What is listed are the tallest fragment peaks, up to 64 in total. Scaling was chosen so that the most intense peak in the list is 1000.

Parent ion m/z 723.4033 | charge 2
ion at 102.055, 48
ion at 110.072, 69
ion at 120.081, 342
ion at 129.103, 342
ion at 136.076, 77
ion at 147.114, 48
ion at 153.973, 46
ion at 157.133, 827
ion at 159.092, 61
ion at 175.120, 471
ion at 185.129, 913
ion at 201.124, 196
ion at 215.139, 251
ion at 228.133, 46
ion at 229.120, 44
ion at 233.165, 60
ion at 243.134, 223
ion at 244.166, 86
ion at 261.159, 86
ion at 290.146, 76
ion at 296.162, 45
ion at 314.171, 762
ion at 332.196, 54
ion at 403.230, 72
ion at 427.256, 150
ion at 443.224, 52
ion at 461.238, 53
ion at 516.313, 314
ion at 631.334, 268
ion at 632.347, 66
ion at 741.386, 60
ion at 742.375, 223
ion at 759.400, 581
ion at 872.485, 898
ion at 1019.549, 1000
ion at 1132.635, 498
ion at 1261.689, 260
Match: ALELFLQDLIDR - 0.99
Mods: none; Molecular formula: C66H108N16O20; Calculated monoisotopic mass: 1444.7926 Da; Backbone bonds with an ion: 10 of 11
Annotated peaks:
immonium E 102.055
immonium F 120.081
a2 157.133
y1 175.120
b2 185.129
internal DL-CO 201.124
internal LE-CO 215.139
internal DL 229.120
internal LF-CO 233.165
internal LE 243.134
internal LF 261.159
y2 290.146
b3-H2O 296.162
b3 314.171
y3 403.230
b4 427.256
y4 516.313
y5 631.334
y6-H2O 741.386
y6-NH3 742.375
y6 759.400
y7 872.485
y8 1019.549
y9 1132.635
y10 1261.689

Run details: Protein cleavage by trypsin. Spectra from Q Exactive.